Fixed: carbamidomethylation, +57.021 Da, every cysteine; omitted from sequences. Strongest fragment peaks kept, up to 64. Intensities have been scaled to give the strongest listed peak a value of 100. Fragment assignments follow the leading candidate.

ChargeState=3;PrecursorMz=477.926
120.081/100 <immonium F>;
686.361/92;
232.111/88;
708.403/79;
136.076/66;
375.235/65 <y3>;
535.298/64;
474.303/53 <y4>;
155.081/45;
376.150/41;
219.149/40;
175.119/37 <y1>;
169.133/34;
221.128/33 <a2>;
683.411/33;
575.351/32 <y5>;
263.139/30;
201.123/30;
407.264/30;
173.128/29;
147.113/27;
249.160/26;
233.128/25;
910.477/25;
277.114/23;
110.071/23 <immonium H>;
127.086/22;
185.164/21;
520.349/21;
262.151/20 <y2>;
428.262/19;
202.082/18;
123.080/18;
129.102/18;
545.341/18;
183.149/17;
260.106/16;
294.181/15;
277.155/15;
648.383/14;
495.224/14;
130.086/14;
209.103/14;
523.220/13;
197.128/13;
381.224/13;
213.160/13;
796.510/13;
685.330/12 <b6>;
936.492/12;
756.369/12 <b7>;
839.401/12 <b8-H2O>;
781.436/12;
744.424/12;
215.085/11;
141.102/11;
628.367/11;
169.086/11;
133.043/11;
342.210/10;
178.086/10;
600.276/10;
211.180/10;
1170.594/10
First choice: TFAHLDATTVLSR
Confidence: high
Modified residues: none | Calculated monoisotopic mass: 1430.7518 Da | Cleavages seen: 7 of 12 | Observed mass: 1430.756 Da | Termini: one end was not made by the enzyme

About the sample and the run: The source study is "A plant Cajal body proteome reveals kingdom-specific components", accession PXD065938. Sample species: Nicotiana benthamiana. Sample details: material: leaf nuclear fractions and isolated Cajal bodies; extract: fluorescence-activated sorted nuclei and particles, crosslink reversed; method: label-free, Orbitrap Exploris 480, top20 HCD; pooled peak list. Protease used: trypsin. The peak lists were processed by MaxQuant, which moves fragments of known charge to their 1+ m/z.